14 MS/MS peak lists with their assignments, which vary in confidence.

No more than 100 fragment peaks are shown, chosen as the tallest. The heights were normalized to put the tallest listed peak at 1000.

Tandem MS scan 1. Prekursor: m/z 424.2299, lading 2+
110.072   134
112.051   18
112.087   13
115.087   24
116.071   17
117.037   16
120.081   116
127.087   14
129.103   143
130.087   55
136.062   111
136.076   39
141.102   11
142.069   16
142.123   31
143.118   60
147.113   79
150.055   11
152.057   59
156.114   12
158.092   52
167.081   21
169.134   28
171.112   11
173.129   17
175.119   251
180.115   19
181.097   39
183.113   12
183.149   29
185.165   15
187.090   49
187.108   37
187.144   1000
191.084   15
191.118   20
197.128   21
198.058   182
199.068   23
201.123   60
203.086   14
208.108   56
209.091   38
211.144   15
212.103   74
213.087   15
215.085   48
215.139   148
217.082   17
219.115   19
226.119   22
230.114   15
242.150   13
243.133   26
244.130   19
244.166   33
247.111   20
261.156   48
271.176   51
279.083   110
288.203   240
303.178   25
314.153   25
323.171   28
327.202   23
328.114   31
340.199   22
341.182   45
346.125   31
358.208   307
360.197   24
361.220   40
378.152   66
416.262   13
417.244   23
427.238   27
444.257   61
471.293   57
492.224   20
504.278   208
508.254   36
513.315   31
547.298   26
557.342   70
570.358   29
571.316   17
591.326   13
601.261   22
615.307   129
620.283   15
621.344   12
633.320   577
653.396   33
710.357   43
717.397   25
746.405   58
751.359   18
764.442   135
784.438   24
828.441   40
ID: TLESEIR, probability 95%
Elemental formula: C35H62N10O14 | Calculated mass: 846.4447 Da | Share of listed intensity explained: 46% | Cleavages seen: 6 of 6 | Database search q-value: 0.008
Annotation: 175.12 is y1 | 288.20 is y2 | 417.24 is y3 | 504.28 is y4 | 633.32 is y5 | 746.41 is y6 | 215.14 is b2 | 158.09 is y1-17 | 271.18 is y2-17 | 244.13 is y4-17^2 | 615.31 is y5-18 | 197.13 is b2-18 | 187.14 is a2 | 217.08 is int. ES | 243.13 is int. LE | 328.11 is int. ESE-18 | 346.13 is int. ESE | 112.09 is immonium R-17

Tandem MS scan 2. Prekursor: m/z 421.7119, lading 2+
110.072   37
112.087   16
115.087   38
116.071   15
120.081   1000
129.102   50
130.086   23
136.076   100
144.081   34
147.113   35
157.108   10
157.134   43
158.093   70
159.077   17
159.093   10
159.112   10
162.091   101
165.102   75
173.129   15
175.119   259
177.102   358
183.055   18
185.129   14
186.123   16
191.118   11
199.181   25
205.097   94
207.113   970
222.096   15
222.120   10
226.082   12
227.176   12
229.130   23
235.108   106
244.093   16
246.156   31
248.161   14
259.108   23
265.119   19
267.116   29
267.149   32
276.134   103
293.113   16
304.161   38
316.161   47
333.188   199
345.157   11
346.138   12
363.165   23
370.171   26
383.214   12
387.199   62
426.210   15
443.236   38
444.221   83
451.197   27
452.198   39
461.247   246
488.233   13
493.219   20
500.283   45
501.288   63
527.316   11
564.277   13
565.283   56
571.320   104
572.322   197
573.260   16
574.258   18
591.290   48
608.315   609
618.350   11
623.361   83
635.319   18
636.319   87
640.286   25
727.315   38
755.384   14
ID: SFFQSAR, probability 98%
Elemental formula: C38H55N11O11 | Calculated mass: 841.4083 Da | Share of listed intensity explained: 63% | Cleavages seen: 6 of 6 | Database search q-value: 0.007
Annotation: 175.12 is y1 | 246.16 is y2 | 333.19 is y3 | 461.25 is y4 | 608.32 is y5 | 755.38 is y6 | 235.11 is b2 | 157.11 is y1-18 | 158.09 is y1-17 | 229.13 is y2-17 | 316.16 is y3-17 | 443.24 is y4-18 | 444.22 is y4-17 | 222.12 is y4-18^2 | 591.29 is y5-17 | 207.11 is a2 | 159.08 is int. SA | 276.13 is int. FQ | 345.16 is int. FQS-18 | 363.17 is int. FQS | 112.09 is immonium R-17 | 120.08 is immonium F

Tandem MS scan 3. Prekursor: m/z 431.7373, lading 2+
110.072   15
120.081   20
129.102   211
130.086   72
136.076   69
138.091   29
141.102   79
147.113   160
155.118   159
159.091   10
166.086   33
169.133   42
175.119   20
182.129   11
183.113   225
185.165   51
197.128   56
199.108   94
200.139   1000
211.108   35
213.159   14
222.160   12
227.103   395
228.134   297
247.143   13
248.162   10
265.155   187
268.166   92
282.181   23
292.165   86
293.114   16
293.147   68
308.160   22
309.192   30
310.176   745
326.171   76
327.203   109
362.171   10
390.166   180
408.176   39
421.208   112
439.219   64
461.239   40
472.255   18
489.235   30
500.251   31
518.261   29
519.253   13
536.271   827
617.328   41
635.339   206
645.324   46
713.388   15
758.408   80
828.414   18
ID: NLVPEYK, probability 90%
Elemental formula: C40H63N9O12 | Calculated mass: 861.4596 Da | Share of listed intensity explained: 80% | Cleavages seen: 5 of 6 | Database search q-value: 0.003
Annotation: 147.11 is y1 | 310.18 is y2 | 439.22 is y3 | 536.27 is y4 | 635.34 is y5 | 228.13 is b2 | 327.20 is b3 | 129.10 is y1-18 | 130.09 is y1-17 | 292.17 is y2-18 | 293.15 is y2-17 | 421.21 is y3-18 | 518.26 is y4-18 | 617.33 is y5-18 | 211.11 is b2-17 | 309.19 is b3-18 | 200.14 is a2 | 169.13 is int. VP-28 | 185.17 is int. LV-28 | 197.13 is int. VP | 199.11 is int. PE-28 | 213.16 is int. LV | 227.10 is int. PE | 293.11 is int. EY | 308.16 is int. VPE-18 | 326.17 is int. VPE | 390.17 is int. PEY | 489.24 is int. VPEY | 136.08 is immonium Y

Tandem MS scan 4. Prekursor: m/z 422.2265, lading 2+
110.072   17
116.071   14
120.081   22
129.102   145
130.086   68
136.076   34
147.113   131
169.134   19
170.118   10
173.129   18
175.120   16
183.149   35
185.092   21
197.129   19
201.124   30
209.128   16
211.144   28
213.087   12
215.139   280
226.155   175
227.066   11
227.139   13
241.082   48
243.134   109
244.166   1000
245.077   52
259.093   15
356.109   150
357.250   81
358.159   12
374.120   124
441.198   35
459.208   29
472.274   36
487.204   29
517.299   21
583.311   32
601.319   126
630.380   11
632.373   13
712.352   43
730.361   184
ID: IEEDIPK, probability 95%
Elemental formula: C37H62N8O14 | Calculated mass: 842.4385 Da | Share of listed intensity explained: 90% | Cleavages seen: 6 of 6 | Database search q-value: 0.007
Annotation: 147.11 is y1 | 244.17 is y2 | 357.25 is y3 | 472.27 is y4 | 601.32 is y5 | 730.36 is y6 | 243.13 is b2 | 487.20 is b4 | 129.10 is y1-18 | 130.09 is y1-17 | 226.16 is y2-18 | 227.14 is y2-17 | 583.31 is y5-18 | 712.35 is y6-18 | 215.14 is a2 | 459.21 is a4 | 183.15 is int. IP-28 | 211.14 is int. IP | 227.07 is int. ED-18 | 241.08 is int. EE-18 | 245.08 is int. ED | 259.09 is int. EE | 356.11 is int. EED-18 | 358.16 is int. EDI | 374.12 is int. EED

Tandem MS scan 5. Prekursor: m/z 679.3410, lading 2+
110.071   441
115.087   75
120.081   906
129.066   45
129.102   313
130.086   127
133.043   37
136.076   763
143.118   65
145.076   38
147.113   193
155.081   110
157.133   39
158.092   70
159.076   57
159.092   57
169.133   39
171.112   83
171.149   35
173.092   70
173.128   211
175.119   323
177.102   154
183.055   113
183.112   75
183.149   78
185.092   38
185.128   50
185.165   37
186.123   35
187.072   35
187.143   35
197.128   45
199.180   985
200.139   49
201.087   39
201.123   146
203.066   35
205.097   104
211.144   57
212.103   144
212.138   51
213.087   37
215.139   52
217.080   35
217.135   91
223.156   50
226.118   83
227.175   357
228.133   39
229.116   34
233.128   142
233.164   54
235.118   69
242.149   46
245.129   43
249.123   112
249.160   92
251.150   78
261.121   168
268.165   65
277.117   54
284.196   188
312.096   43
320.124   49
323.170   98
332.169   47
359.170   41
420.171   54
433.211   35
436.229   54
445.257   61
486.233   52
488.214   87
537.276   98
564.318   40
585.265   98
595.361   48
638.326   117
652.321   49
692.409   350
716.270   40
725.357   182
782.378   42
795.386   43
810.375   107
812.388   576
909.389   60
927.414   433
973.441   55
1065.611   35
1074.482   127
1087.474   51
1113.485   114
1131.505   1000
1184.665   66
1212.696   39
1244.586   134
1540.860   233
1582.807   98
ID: unidentified

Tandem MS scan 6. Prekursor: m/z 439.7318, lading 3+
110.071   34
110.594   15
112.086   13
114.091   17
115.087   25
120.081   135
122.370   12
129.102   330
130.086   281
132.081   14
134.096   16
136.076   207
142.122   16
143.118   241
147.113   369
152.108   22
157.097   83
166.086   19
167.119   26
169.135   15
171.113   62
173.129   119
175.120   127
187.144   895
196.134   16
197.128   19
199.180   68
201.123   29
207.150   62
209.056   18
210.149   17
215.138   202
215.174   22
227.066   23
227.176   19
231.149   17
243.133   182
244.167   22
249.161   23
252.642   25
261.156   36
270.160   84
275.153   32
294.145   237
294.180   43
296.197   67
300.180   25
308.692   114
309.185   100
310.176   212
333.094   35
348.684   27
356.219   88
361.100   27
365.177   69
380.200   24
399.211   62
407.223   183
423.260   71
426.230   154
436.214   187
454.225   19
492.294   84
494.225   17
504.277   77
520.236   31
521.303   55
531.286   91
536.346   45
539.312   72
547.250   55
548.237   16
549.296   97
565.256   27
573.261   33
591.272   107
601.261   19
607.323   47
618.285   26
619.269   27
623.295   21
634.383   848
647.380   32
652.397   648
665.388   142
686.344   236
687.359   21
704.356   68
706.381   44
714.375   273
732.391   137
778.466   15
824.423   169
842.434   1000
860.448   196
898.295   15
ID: not identified

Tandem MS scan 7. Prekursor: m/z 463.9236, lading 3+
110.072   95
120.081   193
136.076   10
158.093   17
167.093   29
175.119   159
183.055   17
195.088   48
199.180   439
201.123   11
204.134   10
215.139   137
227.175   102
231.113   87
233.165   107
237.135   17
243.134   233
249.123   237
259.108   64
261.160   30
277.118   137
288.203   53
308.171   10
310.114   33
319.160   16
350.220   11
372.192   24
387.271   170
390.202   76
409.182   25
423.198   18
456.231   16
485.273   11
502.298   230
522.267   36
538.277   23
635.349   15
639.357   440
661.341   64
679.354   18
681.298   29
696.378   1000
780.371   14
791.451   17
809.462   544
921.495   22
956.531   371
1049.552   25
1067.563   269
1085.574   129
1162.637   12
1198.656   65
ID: unidentified

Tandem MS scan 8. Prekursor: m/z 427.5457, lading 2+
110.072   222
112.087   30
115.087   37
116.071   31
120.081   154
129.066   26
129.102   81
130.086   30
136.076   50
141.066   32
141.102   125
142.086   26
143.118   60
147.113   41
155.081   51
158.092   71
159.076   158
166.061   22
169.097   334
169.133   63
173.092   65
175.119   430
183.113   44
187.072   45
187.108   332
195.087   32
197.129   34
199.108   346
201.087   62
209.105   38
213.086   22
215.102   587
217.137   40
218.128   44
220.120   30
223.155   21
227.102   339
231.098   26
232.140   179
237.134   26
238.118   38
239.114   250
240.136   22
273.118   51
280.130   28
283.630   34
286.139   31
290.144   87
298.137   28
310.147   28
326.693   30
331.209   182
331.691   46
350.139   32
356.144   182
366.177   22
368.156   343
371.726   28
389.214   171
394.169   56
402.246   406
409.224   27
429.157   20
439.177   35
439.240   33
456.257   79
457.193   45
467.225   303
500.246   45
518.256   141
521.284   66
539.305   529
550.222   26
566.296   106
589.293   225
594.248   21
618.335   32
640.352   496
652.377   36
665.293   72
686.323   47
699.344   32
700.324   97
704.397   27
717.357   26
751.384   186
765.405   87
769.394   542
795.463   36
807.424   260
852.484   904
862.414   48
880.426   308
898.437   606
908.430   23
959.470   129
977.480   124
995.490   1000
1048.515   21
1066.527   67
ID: no reliable match

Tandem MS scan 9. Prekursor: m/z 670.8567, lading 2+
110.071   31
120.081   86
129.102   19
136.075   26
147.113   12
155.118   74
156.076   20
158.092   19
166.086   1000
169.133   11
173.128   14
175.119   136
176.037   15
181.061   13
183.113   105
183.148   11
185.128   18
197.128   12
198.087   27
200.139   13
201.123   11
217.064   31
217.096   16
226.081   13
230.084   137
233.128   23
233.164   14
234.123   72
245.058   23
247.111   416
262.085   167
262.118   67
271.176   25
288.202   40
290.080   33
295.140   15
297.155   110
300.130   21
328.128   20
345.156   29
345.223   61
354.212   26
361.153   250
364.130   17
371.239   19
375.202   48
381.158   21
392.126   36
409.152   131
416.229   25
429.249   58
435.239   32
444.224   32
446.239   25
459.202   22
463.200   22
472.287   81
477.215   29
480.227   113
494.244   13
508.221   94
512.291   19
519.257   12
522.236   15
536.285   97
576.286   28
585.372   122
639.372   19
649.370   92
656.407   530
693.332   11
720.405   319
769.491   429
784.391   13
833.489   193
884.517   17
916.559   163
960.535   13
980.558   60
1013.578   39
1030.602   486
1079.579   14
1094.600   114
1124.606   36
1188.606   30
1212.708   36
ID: unknown

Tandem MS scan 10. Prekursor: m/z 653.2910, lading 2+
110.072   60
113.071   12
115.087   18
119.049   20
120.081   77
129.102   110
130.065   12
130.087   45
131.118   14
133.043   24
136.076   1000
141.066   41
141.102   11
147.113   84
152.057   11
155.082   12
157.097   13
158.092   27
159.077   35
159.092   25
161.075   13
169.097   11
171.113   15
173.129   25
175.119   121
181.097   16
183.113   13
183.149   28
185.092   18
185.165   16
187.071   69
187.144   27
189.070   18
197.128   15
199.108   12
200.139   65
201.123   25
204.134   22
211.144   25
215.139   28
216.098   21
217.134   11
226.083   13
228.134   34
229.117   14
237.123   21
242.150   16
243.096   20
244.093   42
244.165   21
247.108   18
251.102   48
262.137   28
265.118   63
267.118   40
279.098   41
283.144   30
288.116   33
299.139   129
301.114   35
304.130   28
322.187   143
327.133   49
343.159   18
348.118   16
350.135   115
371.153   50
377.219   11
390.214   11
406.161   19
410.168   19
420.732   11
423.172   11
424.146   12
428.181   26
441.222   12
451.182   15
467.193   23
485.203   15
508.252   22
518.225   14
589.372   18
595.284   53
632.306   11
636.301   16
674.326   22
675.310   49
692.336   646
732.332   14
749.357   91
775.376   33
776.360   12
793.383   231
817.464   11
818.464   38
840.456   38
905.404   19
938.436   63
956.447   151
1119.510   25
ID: no confident match

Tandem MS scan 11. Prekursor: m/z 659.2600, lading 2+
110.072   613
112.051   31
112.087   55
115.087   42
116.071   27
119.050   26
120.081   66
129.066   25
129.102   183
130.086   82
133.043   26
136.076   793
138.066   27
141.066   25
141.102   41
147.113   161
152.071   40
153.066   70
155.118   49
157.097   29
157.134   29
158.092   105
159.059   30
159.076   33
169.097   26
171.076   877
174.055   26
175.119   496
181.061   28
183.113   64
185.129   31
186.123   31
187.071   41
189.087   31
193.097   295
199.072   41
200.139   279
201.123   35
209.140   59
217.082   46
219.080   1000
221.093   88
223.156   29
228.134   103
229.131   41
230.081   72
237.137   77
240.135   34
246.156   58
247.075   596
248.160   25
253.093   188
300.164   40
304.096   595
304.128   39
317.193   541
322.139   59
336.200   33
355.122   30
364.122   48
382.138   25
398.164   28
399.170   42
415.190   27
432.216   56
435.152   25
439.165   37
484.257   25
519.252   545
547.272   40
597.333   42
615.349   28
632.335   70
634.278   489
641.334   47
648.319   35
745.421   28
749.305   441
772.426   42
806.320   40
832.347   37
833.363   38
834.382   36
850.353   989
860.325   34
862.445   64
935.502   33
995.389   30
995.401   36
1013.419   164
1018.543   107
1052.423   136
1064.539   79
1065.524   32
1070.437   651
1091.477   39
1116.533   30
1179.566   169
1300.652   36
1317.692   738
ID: not identified

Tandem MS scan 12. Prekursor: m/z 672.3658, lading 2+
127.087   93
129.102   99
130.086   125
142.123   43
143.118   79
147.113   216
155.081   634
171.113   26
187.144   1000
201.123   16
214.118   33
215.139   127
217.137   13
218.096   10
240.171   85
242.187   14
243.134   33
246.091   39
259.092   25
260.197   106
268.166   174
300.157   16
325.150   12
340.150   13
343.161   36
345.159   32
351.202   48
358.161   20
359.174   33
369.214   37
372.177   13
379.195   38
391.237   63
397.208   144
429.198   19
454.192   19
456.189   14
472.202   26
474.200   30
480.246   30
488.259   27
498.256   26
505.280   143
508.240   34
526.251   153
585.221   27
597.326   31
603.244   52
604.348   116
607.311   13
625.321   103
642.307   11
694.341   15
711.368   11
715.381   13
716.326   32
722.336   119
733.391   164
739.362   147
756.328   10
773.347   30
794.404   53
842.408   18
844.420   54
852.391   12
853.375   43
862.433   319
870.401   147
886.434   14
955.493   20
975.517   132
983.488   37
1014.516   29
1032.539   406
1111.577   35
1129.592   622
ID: no confident match

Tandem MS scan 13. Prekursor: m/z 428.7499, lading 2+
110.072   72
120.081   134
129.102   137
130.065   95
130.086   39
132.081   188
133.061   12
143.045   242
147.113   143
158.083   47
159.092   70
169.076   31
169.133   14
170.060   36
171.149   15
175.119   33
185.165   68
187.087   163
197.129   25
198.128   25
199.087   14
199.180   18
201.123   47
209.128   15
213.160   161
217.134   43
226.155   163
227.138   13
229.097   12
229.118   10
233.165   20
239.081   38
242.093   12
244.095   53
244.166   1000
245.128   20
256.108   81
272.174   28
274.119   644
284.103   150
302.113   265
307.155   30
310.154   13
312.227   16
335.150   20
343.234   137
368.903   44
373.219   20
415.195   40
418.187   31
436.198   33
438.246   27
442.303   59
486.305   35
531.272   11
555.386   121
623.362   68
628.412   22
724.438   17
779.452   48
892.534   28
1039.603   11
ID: not identified

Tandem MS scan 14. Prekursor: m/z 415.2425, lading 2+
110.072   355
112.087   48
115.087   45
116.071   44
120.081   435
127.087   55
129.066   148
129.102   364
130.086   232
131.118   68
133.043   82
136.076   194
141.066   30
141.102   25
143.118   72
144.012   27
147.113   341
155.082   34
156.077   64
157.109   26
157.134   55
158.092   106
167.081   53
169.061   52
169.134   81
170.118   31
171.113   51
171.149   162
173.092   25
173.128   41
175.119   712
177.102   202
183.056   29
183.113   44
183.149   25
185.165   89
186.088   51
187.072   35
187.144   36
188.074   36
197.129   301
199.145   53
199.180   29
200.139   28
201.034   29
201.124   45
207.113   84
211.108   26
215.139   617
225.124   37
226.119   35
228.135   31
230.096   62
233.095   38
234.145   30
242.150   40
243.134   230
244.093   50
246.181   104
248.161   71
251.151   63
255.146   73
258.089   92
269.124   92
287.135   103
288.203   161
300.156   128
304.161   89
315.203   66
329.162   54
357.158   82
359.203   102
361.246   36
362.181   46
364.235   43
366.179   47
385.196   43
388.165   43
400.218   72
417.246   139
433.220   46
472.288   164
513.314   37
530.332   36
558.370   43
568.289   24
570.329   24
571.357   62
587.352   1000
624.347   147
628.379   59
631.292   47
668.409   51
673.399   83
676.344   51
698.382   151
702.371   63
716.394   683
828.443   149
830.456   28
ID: IEGLIER, probability 95%
Elemental formula: C36H64N10O12 | Calculated mass: 828.4705 Da | Share of listed intensity explained: 38% | Cleavages seen: 6 of 6 | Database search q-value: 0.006
Annotation: 175.12 is y1 | 304.16 is y2 | 417.25 is y3 | 530.33 is y4 | 587.35 is y5 | 716.39 is y6 | 243.13 is b2 | 300.16 is b3 | 157.11 is y1-18 | 158.09 is y1-17 | 287.14 is y2-17 | 400.22 is y3-17 | 570.33 is y5-17 | 698.38 is y6-18 | 225.12 is b2-18 | 215.14 is a2 | 112.09 is immonium R-17

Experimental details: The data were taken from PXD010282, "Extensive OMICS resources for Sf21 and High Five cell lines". The study covers Spodoptera frugiperda and Trichoplusia ni. The digesting enzyme was trypsin. The peak lists were processed by MaxQuant, which moves fragments of known charge to their 1+ m/z.